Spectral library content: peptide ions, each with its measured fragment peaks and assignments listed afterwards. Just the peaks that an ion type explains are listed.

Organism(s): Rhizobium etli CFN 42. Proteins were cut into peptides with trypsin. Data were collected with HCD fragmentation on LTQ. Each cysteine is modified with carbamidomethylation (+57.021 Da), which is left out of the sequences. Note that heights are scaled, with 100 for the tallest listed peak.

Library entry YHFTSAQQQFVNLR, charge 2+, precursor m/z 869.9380
(1438.743,100) "y12"
(301.130,70) "b2"
(1291.678,46) "y11"
(175.119,27) "y1"
(1190.629,26) "y10"
(448.199,25) "b3"
(110.072,20) "H immonium"
(1032.561,15) "y8"
(273.135,13) "a2"
(1103.601,13) "y9"
(817.370,11) "b7-18"
(788.407,10) "y13^2"
(904.501,10) "y7"
(861.419,10) "p-17^2"
(719.871,9) "y12^2"
(402.247,7) "y3"
(776.443,7) "y6"
(1421.728,7) "y12-17"
Est. probability: 0.99

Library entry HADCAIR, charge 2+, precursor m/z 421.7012
(705.337,100) "y6"
(110.072,99) "H immonium"
(634.300,52) "y5"
(519.273,41) "y4"
(209.104,33) "b2"
(175.120,28) "y1"
(181.109,27) "a2"
(555.200,10) "b5"
(347.103,7) "int ADC"
(158.093,6) "y1-17"
(306.121,6) "b3-18"
(418.140,5) "int ADCA"
(271.176,4) "y2-17"
(324.131,4) "b3"
(617.273,4) "y5-17"
(412.697,3) "p-18^2"
(484.163,3) "b4"
(359.242,3) "y3"
(668.283,2) "b6"
(502.246,2) "y4-17"
(688.310,2) "y6-17"
(342.215,2) "y3-17"
(527.206,2) "a5"
(288.204,2) "y2"
Est. probability: 0.99

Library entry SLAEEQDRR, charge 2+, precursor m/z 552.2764
(331.221,100) "y2"
(173.129,74) "a2"
(175.119,58) "y1"
(886.404,50) "y7-17"
(201.124,42) "b2"
(773.330,39) "b7"
(543.764,37) "p-17^2"
(452.218,21) "y7^2"
(352.179,21) "y5^2"
(815.365,19) "y6-17"
(272.160,19) "b3"
(686.323,15) "y5-17"
(314.172,15) "int LAE"
(929.434,15) "b8"
(313.209,14) "y2-18"
(530.244,13) "b5"
(287.657,11) "y4^2"
(401.205,9) "b4"
Est. probability: 0.99

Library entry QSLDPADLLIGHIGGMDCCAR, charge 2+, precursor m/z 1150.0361
(1233.495,100) "y11"
(926.330,58) "y8"
(1346.580,49) "y12"
(928.436,43) "y17^2"
(1039.414,34) "y9"
(284.125,32) "int DPA"
(1141.529,30) "p-17^2"
(1176.473,28) "y10"
(566.219,27) "y4"
(1459.662,24) "y13"
(426.199,18) "b4-18"
(510.293,15) "int PADLL"
(397.209,15) "int LDPA"
(1572.748,14) "y14"
(1141.033,13) "p-18^2"
(710.301,12) "b7-17"
(1855.865,11) "y17"
(823.385,10) "b8-17"
(869.308,8) "y7"
(175.119,8) "y1"
(953.495,7) "b9"
(786.876,7) "y14^2"
(840.412,7) "b8"
(709.317,6) "b7-18"
(444.210,6) "b4"
(524.236,5) "b5-17"
(399.152,5) "int DPAD"
(1687.771,5) "y15"
(311.172,5) "b3-18"
(936.474,5) "b9-17"
(216.098,5) "b2"
(1216.469,4) "y11-17"
(935.485,4) "b9-18"
(1260.659,4) "b12"
(427.180,4) "b4-17"
(681.246,4) "y5"
(595.273,4) "b6-17"
(822.401,4) "b8-18"
(1243.640,4) "b12-17"
(985.950,4) "y18^2"
(727.328,4) "b7"
(623.377,4) "int PADLLI"
(198.088,4) "b2-18"
(673.793,3) "y12^2"
(1758.808,3) "y16"
(229.118,3) "int LD"
(844.396,3) "y15^2"
(730.332,3) "y13^2"
(812.285,3) "y6"
Est. probability: 0.99

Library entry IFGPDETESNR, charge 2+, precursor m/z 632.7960
(1004.430,100) "y9"
(233.165,42) "a2"
(474.208,36) "y8^2"
(606.286,23) "y5"
(947.409,22) "y8"
(120.081,22) "F immonium"
(735.328,21) "y6"
(850.355,19) "y7"
(502.719,18) "y9^2"
(175.119,16) "y1"
(261.160,14) "b2"
(1151.497,13) "y10"
(576.252,10) "y10^2"
(505.238,10) "y4"
(376.194,8) "y3"
(270.109,7) "int GPD"
(493.712,5) "y9-18^2"
(127.087,5) "int GP-28"
(318.182,4) "b3"
(465.203,4) "y8-18^2"
(155.082,4) "int GP"
(213.088,4) "int PD"
(987.406,4) "y9-17"
(289.162,4) "y2"
(399.152,3) "int GPDE"
(986.417,3) "y9-18"
(1133.497,2) "y10-18"
Est. probability: 0.99